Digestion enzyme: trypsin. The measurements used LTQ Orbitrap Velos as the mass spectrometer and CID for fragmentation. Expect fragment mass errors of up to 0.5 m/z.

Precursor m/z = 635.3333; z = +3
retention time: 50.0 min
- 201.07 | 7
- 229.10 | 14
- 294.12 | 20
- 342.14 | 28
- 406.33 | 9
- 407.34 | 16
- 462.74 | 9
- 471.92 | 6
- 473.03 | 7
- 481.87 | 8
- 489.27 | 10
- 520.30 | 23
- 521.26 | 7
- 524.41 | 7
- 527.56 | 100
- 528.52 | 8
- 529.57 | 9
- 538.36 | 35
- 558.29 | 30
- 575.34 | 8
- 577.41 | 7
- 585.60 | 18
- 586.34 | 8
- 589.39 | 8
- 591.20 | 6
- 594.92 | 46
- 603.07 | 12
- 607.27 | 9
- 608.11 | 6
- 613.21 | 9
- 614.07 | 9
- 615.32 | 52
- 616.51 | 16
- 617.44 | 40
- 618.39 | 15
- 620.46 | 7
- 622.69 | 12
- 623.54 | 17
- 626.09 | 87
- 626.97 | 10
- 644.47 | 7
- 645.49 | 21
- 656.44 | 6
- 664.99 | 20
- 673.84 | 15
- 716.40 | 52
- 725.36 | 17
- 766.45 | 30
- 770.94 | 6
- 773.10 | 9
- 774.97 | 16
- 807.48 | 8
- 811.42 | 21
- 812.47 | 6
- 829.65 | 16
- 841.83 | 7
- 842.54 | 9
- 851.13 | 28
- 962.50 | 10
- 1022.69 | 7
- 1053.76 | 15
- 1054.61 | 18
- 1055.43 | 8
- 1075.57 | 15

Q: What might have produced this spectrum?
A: DSNRPTGSFLLTGPTGVGK
ID confidence: 99%

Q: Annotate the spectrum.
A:
  471.92 y10++
  481.87 b9++
  538.36 b10++
  558.29 y6+
  594.92 b11++
  615.32 y7+
  616.51 y7+ isotope
  617.44 y13++
  645.49 b12++
  664.99 b13-H2O++
  673.84 b13++
  716.40 y8+
  773.10 b15++
  851.13 b17++
  962.50 b9+
  1075.57 b10+

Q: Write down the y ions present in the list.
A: y6, y7, y8, y10 and y13.